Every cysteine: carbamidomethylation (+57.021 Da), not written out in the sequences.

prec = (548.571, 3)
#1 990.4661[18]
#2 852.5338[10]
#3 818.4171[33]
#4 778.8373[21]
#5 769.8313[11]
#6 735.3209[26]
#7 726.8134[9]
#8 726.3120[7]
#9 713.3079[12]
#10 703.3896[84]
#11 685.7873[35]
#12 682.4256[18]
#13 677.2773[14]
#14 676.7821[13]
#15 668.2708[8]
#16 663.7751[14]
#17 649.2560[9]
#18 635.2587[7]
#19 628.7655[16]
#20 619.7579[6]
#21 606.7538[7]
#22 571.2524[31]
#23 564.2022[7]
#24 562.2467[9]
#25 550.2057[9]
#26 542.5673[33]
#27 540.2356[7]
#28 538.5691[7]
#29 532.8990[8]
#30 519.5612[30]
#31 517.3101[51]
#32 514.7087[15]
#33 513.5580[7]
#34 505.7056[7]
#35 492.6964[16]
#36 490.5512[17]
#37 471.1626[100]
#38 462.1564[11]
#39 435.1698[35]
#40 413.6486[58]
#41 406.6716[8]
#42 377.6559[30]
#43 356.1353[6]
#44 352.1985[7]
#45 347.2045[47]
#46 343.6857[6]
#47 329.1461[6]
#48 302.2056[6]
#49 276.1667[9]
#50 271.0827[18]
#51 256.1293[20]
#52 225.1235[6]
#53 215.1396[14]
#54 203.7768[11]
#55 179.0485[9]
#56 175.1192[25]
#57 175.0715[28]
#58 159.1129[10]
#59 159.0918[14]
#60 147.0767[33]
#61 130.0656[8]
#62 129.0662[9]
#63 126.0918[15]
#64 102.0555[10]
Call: no peptide assigned
Measured neutral mass: 1642.691 Da

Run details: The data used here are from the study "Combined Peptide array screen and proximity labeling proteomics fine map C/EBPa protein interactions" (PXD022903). organism=Homo sapiens. Digest: trypsin. Which fragmentation method? HCD.